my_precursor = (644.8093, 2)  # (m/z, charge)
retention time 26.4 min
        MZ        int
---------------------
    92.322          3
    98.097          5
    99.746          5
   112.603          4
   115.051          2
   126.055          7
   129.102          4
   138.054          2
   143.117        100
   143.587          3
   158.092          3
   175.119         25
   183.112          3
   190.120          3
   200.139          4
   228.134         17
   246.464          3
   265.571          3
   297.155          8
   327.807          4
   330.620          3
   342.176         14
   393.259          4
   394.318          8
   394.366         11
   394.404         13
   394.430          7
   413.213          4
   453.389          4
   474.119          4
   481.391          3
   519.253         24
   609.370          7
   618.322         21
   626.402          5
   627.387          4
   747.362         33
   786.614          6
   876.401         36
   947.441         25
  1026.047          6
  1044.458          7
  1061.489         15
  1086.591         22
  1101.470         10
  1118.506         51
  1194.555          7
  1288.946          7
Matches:
#1 [Carbamidomethyl]-LGNAEEVSQER | favoured
Measured neutral mass: 1287.604 Da
What each peak is:
- a1, 143.117
- y1-NH3, 158.092
- y1, 175.119
- a2, 200.139
- b2, 228.134
- b3, 342.176
- b4, 413.213
- y4, 519.253
- y5, 618.322
- y6, 747.362
- y7, 876.401
- y8, 947.441
- y9-NH3, 1044.458
- y9, 1061.489
- y10-NH3, 1101.470
- y10, 1118.506

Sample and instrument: Sampled organism(s): Schistosoma mansoni. Recorded for this sample: material: esophageal fragment of adult worm; time: adult, 45 days after mouse infection. Protease for the digest: trypsin. MS/MS acquired on Q Exactive HF.